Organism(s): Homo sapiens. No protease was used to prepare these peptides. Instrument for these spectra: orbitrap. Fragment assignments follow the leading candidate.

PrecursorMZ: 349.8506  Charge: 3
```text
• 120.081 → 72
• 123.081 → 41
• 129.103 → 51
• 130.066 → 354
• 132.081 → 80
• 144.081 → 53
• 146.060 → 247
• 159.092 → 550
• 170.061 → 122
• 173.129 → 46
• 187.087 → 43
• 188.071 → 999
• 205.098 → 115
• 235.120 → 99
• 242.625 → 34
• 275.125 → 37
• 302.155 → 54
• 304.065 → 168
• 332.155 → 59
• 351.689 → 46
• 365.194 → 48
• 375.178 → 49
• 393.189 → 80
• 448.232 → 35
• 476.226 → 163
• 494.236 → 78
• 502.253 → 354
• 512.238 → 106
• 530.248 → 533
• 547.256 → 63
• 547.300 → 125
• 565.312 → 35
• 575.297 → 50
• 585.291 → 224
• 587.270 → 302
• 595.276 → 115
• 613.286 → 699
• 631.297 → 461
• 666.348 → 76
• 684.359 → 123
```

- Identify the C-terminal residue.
  That is tryptophan (W).

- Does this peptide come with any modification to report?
  Negative.

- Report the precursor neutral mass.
  1046.530 Da, found by subtracting 1.00728 from the m/z and multiplying the difference by 3.

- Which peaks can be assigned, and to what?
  [(205.098, "y1 +W"), (235.120, "b2 +HP"), (393.189, "b4 +GT"), (530.248, "b5 +H"), (631.297, "b6 +T"), (187.087, "y1-18"), (375.178, "b4-18"), (512.238, "b5-18"), (613.286, "b6-18"), (365.194, "a4"), (502.253, "a5"), (494.236, "int. PGTHT"), (159.092, "Imm-W")]

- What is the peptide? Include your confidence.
  HPGTHTVLW
Certainty: secure
Not ruled out: nothing close

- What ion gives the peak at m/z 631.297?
  m/z: 631.297 | Ion: b6 | Description: the first 6 residues (HPGTHT), charge 1+

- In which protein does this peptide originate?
  Small ribosomal subunit protein bS18m (MRPS18C, Q9Y3D5), residues 28 to 36.

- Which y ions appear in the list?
  y1.